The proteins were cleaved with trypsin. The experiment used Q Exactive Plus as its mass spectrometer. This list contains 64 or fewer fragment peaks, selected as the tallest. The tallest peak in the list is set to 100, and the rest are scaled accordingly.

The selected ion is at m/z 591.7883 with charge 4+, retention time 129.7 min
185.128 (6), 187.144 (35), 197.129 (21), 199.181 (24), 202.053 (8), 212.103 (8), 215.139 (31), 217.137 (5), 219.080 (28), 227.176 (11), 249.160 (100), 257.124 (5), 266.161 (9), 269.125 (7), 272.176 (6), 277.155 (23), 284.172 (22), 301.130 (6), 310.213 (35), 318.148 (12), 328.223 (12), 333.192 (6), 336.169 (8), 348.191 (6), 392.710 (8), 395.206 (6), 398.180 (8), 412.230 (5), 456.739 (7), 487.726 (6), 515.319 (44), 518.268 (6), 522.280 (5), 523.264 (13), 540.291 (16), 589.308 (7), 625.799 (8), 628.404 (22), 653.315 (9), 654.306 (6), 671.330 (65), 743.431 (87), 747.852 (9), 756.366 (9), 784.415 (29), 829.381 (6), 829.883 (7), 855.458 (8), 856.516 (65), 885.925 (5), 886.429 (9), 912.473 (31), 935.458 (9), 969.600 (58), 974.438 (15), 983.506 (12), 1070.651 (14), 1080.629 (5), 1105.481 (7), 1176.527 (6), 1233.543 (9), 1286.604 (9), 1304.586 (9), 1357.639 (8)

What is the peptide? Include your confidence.
YLAM[Oxidation]VLYHAGDMAGAIMQQHK 0.99

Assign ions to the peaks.
a2 249.160, y2-H2O 266.161, b2 277.155, y2 284.172, internal AM[Oxidation]V 318.148, y5^2+ 336.169, b3 348.191, y6^2+ 392.710, y3-NH3 395.206, y3 412.230, y8^2+ 456.739, y4-H2O 522.280, y4-NH3 523.264, y4 540.291, b11^2+ 625.799, y5-NH3 654.306, y5 671.330, y14^2+ 747.852, y6 784.415, y15^2+ 829.381, y15^2+ isotope 829.883, y7 855.458, y16^2+ 885.925, y16^2+ isotope 886.429, y8 912.473, y17^2+ 935.458, y9 983.506, y12 1286.604, y13 1357.639